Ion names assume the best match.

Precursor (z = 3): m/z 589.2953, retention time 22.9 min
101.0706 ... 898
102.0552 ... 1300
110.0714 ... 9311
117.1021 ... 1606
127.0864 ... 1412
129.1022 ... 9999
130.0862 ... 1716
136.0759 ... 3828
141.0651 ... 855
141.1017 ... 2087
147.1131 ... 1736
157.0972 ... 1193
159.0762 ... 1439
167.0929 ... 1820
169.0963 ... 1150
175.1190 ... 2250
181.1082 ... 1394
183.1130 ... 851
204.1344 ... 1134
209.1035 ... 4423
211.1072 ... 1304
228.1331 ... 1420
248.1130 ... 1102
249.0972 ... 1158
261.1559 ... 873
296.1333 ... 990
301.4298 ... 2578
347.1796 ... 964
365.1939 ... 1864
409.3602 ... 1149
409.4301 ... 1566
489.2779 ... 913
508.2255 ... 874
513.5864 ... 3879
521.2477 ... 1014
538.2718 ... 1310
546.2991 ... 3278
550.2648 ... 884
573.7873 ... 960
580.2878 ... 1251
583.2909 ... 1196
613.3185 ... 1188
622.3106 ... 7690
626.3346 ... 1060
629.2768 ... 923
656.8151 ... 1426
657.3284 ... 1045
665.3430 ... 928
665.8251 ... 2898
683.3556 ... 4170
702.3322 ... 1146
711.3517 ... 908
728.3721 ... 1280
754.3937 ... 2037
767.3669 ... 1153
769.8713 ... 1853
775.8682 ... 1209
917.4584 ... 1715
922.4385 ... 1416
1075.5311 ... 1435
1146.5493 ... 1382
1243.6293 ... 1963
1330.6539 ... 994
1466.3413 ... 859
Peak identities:
m/z 175.12: y1 +R
m/z 489.28: y4 +TVN
m/z 683.36: y5 +H(+57.02)
m/z 754.39: y6 +A
m/z 917.46: y7 +Y
m/z 1075.53: y9 +GT
m/z 538.27: y9++
m/z 1146.55: y10 +A
m/z 573.79: y10++
m/z 1243.63: y11 +P
m/z 622.31: y11++
m/z 1330.65: y12 +S
m/z 665.83: y12++
m/z 769.87: y14++ +HA
m/z 513.59: y14+++
m/z 228.13: b2 +VQ
m/z 365.19: b3 +H
m/z 665.34: y5-H2O
m/z 613.32: y11-H2O++
m/z 656.82: y12-H2O++
m/z 211.11: b2-NH3
m/z 347.18: b3-H2O
m/z 583.29: parent-H2O+++
m/z 141.07: int. AS-H2O
m/z 141.10: int. PA-CO
m/z 159.08: int. AS
m/z 169.10: int. PA
m/z 181.11: int. HA-CO
m/z 209.10: int. HA
m/z 296.13: int. H(+57.02)T
m/z 101.07: immonium Q
m/z 110.07: immonium H
m/z 136.08: immonium Y
Assignment: VQHASPAGTYAH(+57.02)TVNR (0.65)
Neutral mass: 1764.864 Da

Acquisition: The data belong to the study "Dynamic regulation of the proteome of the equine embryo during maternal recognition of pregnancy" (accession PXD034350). This one is from Equus caballus. The study examines how the proteome and transcriptome of the equine embryo change during maternal recognition of pregnancy. Embryos were collected by uterine flushing from mares on days 10 to 13 after ovulation, and proteins were compared mainly between small (≤5 mm) and large (≥7 mm) embryos. Experimental condition: material: embryo (conceptus). The digestion used trypsin. MS/MS on Q Exactive HF, fragmentation by HCD.